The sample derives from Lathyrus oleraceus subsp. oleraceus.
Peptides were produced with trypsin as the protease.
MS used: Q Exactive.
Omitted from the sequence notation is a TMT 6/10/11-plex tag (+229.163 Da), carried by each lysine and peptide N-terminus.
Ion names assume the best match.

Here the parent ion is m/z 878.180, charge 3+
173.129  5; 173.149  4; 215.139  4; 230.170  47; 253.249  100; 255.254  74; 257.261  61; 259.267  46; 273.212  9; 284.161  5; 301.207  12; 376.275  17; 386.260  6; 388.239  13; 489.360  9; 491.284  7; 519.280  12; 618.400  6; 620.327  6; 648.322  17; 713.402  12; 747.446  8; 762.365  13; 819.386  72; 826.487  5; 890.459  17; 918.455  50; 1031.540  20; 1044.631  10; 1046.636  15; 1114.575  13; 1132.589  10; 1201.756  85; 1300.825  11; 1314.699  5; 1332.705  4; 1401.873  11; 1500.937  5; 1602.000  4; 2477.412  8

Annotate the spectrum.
{"y1 +K": 376.275, "y2 +I": 489.360, "y3 +E": 618.400, "y4 +E": 747.446, "y6 +PK": 1201.756, "y7 +V": 1300.825, "y8 +T": 1401.873, "y9 +V": 1500.937, "y10 +T": 1602.000, "b1 +A": 301.207, "b2 +S": 388.239, "b3 +M": 519.280, "b4 +E": 648.322, "b5 +N": 762.365, "b6 +G": 819.386, "b7 +V": 918.455, "b8 +L": 1031.540, "b9 +T": 1132.589, "b11 +VT": 1332.705, "b9-18": 1114.575, "b11-18": 1314.699, "a1": 273.212, "a3": 491.284, "a4": 620.327, "a7": 890.459, "int LT": 215.139, "int PKEE": 713.402, "int PKEEI": 826.487, "tag ion": 230.170}

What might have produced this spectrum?
ASMENGVLTVTVPKEEIK, almost certain

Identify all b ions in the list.
b1, b2, b3, b4, b5, b6, b7, b8, b9 and b11.

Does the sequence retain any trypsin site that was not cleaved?
Cleavage was missed after K14, for a total of 1.